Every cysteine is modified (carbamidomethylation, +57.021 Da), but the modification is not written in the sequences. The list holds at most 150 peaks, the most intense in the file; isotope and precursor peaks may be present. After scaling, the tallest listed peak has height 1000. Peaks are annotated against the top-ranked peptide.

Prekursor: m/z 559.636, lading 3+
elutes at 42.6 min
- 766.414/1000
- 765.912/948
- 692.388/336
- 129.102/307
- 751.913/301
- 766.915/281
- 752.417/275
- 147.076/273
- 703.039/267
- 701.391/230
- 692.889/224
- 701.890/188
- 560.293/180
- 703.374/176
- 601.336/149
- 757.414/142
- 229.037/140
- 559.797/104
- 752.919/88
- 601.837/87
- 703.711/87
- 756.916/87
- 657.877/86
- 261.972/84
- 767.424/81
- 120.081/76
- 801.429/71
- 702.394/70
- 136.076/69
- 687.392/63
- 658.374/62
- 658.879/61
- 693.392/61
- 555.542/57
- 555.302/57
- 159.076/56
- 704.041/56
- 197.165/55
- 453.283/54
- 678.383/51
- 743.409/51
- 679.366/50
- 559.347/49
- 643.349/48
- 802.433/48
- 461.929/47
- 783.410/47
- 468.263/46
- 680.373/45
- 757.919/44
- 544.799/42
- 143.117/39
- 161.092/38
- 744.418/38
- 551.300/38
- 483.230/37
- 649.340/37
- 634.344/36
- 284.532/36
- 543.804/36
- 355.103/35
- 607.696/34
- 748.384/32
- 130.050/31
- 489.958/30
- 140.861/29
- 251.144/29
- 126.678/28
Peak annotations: 147.076 y2 +AG, 601.336 b11 2+, 657.877 b12 2+ +L, 701.391 b13 2+ +S, 765.912 b14 2+ +E, 801.429 b15 2+ +A, 692.388 b13-H2O 2+, 601.837 b11 2+ M+1, 658.374 b12 2+ M+1, 658.879 b12 2+ M+2, 692.889 b13-H2O 2+ M+1, 693.392 b13-H2O 2+ M+2, 701.890 b13 2+ M+1, 702.394 b13 2+ M+2, 766.414 b14 2+ M+1, 766.915 b14 2+ M+2
What it could be:
- KRSALSSSLRDLSEAG - 0.90
Modified residues: none
Formula: C68H121N23O26
Explained intensity: 51%
Bond coverage: 5 of 15
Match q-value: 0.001
Protein: IQ motif and SEC7 domain-containing protein 1 (IQSEC1, Q6DN90)
Organism: Homo sapiens
Observed mass: 1675.886 Da
Order not fixed by the main ion series: K1-D11

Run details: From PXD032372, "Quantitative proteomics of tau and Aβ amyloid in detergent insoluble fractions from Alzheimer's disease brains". Species of origin: Homo sapiens. Protease for the digest: Lys-N. Setup: Orbitrap Eclipse, HCD.